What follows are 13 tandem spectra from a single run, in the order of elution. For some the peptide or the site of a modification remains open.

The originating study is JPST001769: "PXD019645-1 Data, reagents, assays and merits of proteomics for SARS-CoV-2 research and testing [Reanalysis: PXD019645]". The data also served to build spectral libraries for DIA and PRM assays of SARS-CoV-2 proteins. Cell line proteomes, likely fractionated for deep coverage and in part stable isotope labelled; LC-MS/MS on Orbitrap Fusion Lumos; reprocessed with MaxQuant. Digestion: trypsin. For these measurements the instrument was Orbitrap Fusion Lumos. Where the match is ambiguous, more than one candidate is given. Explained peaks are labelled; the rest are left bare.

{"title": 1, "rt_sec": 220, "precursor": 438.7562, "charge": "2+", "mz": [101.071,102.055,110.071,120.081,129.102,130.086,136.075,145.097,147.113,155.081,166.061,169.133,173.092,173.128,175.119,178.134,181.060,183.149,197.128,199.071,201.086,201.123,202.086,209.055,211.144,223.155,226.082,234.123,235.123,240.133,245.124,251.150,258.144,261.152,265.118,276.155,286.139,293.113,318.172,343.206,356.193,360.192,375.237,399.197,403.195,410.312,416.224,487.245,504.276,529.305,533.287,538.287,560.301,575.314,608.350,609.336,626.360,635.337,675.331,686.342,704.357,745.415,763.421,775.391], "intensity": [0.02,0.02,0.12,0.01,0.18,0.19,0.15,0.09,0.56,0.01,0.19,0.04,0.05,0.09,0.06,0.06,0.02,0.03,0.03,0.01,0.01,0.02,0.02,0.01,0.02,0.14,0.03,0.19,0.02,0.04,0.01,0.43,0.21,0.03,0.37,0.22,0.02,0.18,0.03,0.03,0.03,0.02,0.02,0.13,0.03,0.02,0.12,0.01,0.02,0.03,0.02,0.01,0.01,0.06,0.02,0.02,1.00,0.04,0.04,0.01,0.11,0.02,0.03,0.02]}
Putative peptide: no reliable match
Precursor neutral mass: 875.498 Da

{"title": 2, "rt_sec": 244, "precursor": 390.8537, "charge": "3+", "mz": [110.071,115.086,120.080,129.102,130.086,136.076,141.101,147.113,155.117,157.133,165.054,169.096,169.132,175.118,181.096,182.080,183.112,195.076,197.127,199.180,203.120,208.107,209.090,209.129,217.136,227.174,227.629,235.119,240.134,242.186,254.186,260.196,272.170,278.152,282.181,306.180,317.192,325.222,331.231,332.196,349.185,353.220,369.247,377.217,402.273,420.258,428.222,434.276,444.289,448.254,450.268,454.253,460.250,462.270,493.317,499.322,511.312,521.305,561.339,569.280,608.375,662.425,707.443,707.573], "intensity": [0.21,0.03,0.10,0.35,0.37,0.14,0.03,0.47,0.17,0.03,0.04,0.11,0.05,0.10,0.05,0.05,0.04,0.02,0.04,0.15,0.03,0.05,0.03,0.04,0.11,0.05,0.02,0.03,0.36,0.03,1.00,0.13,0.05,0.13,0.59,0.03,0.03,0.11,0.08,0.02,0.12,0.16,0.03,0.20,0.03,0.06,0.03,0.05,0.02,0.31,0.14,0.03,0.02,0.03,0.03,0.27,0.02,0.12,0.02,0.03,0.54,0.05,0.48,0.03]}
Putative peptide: unidentified
Precursor neutral mass: 1169.539 Da

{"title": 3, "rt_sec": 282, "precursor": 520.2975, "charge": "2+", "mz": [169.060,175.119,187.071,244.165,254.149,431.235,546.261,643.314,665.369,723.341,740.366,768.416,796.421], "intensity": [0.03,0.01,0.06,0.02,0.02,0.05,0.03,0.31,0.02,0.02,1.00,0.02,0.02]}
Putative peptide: no reliable match
Precursor neutral mass: 1038.580 Da

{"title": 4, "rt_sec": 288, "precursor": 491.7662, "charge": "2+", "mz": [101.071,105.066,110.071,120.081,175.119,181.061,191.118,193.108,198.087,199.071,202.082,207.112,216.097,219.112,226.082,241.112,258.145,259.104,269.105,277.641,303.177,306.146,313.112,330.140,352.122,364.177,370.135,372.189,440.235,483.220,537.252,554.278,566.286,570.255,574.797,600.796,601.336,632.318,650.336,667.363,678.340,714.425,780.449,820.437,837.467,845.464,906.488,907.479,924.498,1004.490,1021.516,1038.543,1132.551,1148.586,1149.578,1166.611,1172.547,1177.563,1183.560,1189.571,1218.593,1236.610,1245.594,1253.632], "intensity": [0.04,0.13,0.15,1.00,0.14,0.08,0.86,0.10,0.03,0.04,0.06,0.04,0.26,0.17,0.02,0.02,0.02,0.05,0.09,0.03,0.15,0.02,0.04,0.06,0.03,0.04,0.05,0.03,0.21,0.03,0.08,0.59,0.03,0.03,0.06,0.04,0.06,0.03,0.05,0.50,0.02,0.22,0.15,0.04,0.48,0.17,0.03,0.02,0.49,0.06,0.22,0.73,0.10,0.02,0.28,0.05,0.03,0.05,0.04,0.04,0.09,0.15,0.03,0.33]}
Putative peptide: none found
Precursor neutral mass: 981.518 Da

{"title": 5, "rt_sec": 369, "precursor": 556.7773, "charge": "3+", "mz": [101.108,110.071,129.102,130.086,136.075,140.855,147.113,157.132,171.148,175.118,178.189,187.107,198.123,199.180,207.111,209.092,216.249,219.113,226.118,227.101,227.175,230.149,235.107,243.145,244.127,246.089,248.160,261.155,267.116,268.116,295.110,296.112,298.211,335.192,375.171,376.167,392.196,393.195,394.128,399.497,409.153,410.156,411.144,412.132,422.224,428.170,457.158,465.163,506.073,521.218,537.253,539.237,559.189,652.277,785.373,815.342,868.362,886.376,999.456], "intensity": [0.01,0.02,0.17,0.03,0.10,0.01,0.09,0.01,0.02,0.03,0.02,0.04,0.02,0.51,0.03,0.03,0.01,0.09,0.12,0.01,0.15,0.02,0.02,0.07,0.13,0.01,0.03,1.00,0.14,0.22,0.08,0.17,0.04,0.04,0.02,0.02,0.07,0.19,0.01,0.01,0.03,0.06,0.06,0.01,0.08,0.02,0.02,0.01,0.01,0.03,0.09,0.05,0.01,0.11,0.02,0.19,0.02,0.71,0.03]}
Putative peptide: no peptide assigned
Precursor neutral mass: 1667.310 Da

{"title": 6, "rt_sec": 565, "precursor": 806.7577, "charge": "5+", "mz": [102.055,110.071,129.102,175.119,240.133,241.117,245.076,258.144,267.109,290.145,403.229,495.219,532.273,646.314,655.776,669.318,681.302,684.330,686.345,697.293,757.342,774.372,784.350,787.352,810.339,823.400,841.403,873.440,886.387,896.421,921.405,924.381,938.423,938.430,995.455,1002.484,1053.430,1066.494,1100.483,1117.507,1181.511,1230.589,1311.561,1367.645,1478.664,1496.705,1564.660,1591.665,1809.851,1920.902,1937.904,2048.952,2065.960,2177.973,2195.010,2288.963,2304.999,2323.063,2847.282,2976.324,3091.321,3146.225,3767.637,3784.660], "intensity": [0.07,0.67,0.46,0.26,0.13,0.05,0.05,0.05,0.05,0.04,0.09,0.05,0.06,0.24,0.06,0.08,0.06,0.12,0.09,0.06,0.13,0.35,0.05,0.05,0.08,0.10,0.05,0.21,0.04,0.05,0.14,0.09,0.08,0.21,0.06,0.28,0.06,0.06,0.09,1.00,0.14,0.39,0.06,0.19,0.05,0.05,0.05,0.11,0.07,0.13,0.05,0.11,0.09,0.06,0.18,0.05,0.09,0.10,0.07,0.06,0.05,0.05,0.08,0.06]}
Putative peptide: no reliable match
Precursor neutral mass: 4028.752 Da

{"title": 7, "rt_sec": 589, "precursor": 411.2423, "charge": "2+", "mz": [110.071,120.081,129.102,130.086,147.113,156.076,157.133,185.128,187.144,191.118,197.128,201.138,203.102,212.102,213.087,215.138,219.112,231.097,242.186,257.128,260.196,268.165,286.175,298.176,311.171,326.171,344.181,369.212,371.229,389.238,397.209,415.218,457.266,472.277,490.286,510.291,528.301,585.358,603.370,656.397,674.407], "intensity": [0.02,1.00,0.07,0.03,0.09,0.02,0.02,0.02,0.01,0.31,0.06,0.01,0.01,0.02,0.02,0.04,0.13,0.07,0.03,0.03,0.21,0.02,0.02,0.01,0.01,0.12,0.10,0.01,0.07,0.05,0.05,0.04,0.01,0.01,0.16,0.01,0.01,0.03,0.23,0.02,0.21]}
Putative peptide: no confident match
Precursor neutral mass: 820.470 Da

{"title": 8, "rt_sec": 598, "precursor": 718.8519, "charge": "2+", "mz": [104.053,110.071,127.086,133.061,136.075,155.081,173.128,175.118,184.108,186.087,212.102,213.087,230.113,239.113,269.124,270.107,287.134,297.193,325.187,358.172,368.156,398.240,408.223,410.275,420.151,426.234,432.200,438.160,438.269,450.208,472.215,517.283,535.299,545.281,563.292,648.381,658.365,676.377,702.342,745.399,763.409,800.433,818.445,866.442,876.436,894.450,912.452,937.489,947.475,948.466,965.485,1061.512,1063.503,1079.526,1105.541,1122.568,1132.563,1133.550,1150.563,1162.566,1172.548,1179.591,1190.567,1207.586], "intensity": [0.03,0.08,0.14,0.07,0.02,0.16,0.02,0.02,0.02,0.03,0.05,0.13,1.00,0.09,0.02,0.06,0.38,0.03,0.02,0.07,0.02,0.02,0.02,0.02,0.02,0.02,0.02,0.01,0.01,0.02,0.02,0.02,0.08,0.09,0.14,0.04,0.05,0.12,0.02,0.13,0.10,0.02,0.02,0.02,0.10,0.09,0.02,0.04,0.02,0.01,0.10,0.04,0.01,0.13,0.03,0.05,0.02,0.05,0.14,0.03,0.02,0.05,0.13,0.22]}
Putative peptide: unassigned
Precursor neutral mass: 1435.689 Da

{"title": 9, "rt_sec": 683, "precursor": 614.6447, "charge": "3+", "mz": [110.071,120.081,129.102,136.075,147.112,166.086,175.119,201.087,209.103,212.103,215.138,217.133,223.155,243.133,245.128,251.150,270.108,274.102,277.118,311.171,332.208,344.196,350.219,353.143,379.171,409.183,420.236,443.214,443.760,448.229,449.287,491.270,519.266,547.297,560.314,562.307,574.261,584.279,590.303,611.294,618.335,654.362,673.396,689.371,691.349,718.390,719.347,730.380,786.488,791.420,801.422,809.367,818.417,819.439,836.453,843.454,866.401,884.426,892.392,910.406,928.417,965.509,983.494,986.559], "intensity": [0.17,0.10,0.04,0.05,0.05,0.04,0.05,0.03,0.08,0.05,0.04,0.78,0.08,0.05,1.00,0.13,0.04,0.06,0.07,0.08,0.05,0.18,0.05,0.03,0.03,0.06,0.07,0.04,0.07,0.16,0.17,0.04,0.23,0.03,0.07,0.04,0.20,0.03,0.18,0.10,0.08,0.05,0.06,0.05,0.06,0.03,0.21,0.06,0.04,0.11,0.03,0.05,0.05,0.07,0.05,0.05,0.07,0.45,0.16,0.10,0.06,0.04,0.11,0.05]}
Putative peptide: unassigned
Precursor neutral mass: 1840.912 Da

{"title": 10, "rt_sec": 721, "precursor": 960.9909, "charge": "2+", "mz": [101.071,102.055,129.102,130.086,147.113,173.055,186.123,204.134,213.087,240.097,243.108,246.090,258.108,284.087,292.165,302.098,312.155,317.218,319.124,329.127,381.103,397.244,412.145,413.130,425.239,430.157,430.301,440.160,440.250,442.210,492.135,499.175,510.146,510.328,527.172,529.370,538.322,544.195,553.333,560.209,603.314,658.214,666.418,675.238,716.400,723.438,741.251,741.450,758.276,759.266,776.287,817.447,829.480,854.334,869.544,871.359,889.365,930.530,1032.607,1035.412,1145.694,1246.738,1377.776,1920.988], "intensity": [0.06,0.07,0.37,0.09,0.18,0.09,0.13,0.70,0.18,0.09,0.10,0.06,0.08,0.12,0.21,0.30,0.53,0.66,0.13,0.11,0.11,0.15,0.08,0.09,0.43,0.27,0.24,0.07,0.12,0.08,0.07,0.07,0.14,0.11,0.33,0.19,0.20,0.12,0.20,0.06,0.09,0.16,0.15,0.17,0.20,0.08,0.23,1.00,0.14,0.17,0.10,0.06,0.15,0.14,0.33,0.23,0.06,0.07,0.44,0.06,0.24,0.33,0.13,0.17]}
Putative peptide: unassigned
Precursor neutral mass: 1919.967 Da

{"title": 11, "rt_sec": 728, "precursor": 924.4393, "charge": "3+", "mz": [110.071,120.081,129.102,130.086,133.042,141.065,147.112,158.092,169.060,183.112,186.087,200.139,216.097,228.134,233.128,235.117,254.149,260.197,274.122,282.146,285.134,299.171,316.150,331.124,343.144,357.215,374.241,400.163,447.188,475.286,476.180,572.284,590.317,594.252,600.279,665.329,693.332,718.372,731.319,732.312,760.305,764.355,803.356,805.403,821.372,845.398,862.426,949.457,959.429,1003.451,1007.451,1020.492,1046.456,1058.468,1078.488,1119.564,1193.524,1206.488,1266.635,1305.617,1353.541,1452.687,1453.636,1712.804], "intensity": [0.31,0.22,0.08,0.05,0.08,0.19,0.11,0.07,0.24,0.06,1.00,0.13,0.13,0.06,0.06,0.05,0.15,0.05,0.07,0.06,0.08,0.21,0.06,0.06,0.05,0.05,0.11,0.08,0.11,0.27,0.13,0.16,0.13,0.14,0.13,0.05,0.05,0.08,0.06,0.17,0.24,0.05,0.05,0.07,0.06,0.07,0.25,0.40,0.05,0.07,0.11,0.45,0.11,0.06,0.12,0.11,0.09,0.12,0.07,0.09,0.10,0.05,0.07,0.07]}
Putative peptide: no reliable match
Precursor neutral mass: 2770.296 Da

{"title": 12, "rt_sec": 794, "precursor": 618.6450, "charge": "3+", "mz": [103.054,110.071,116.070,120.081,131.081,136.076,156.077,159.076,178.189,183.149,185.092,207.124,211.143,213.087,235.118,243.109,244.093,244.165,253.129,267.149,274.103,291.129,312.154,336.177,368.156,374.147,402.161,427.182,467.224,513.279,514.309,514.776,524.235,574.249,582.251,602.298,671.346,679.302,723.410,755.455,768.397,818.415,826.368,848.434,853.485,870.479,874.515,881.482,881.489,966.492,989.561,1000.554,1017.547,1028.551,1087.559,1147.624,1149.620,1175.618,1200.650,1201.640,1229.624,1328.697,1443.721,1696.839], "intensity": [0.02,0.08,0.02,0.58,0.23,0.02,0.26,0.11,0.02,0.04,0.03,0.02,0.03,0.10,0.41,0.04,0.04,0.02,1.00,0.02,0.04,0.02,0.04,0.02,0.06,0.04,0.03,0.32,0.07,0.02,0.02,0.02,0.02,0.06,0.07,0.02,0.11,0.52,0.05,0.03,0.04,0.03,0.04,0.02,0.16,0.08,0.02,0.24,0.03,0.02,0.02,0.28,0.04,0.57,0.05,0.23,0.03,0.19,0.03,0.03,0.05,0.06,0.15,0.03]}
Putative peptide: not identified
Precursor neutral mass: 1852.913 Da

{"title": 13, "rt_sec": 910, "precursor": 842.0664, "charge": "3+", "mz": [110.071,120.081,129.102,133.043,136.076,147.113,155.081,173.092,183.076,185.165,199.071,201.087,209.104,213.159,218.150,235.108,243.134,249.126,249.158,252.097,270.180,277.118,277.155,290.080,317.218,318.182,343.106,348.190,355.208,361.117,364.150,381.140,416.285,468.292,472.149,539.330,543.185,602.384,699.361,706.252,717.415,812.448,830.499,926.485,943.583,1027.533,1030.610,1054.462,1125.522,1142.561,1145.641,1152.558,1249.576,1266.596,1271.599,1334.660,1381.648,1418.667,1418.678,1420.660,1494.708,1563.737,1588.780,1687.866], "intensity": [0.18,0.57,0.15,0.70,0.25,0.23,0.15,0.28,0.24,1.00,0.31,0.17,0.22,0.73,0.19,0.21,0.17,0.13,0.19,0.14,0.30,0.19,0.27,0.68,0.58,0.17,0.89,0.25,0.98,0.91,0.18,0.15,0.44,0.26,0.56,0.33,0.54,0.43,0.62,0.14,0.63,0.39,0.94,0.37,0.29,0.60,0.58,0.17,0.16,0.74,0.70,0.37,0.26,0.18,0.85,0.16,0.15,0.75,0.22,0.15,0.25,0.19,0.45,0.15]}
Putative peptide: no confident match
Precursor neutral mass: 2523.177 Da